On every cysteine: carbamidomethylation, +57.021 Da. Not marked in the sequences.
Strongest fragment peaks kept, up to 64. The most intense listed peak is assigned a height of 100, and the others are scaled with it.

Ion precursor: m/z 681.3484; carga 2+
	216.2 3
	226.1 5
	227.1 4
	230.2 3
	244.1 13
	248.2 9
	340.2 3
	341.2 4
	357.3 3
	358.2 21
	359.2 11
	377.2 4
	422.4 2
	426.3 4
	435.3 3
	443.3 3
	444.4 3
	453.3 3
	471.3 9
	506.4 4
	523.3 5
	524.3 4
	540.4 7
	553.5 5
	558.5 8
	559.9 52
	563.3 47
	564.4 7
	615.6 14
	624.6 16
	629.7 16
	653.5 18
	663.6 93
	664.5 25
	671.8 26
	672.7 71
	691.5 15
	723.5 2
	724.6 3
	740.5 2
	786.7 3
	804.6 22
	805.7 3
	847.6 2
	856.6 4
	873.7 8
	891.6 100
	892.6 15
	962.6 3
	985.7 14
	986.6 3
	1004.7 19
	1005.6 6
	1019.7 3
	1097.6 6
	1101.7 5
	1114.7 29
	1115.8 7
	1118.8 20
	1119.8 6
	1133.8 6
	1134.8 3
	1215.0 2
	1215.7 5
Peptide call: NENISLKGEETK
Probability correct: 0.99
Next best: -
Mods: none
Molecular formula: C56H96N16O23
Monoisotopic mass: 1360.6834 Da
Precursor error: -0.9 ppm
Bond coverage: 11 of 11
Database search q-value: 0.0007
Order not shown by the fragments: none
Peak labels:
mz,ion
216.2,a2
230.2,y2-H2O
244.1,b2
248.2,y2
340.2,b3-H2O
341.2,b3-NH3
358.2,b3
377.2,y3
443.3,a4
453.3,b4-H2O
471.3,b4
506.4,y4
540.4,b5-H2O
559.9,y10++
563.3,y5
564.4,y5 13C
615.6,y11-H2O++
624.6,y11++
653.5,b6-H2O
672.7,prec-H2O++
691.5,y6
804.6,y7
805.7,y7 13C
856.6,b8
873.7,y8-H2O
891.6,y8
892.6,y8 13C
985.7,b9
1004.7,y9
1005.6,y9 13C
1097.6,b10-NH3
1101.7,y10-NH3
1114.7,b10
1115.8,b10 13C
1118.8,y10
1119.8,y10 13C
1215.7,b11

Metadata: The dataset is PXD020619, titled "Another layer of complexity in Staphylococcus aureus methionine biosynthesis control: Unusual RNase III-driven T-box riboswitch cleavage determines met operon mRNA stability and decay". Source organism: Staphylococcus aureus subsp. aureus str. Newman. The sample: strain: Newman; material: cells; medium: chemically defined medium without methionine; treatment: methionine addition after methionine deprivation; dose: 10 mM methionine. The digest was prepared with trypsin. Low-resolution MS/MS; allow 0.5 m/z on fragment masses.